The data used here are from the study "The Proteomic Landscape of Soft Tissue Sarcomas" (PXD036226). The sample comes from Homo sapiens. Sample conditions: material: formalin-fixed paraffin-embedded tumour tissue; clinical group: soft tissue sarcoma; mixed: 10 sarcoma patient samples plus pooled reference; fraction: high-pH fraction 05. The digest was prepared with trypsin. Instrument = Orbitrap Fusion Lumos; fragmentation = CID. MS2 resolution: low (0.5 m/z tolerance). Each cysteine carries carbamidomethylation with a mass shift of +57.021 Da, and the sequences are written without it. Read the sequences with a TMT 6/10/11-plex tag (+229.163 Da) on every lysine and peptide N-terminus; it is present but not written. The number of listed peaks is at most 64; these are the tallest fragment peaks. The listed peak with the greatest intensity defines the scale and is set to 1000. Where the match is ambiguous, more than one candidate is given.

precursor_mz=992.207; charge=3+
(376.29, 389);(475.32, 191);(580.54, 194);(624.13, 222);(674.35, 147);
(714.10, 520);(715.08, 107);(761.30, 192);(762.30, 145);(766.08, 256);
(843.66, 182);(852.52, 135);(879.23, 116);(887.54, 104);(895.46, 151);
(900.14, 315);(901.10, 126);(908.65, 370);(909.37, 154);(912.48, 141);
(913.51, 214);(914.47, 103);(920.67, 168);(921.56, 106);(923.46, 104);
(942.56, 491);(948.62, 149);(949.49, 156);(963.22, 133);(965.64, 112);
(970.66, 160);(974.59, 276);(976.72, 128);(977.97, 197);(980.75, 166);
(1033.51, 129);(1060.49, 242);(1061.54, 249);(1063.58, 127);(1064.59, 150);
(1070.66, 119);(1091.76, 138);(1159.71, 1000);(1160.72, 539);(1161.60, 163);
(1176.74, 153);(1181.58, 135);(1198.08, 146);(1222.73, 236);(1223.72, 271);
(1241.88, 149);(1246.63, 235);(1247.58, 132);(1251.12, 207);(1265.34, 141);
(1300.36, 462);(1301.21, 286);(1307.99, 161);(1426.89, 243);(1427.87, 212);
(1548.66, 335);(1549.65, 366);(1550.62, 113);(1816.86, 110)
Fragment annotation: y1 at 376.29, y2 at 475.32, y6 at 949.49, y8 at 1159.71, y8++ at 580.54, y11 at 1426.89, y11++ at 714.10, b6 at 913.51, b7 at 1060.49, b8 at 1246.63, b9++ at 674.35, b11 at 1548.66, b14++ at 908.65, b20++ at 1251.12, b21++ at 1300.36, b6-H2O at 895.46, b11-H2O++ at 766.08, b6 M+1 at 914.47, y8 M+1 at 1160.72, b8 M+1 at 1247.58, y11 M+1 at 1427.87, b11 M+1 at 1549.65
Shortlist:
1. YGSYNVFWTSNPGLPLLTEMVK (prob. 90%)
Modifications: only the fixed ones; Formula: C134[13C]8H214N28[15N]2O37S; Calculated monoisotopic mass: 2973.5716 Da; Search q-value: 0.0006; Species: Homo sapiens; Observed mass: 2973.599 Da; Order taken from the database: Y1-V6, S10-N11, P12-L14, P15-L16, L17-M20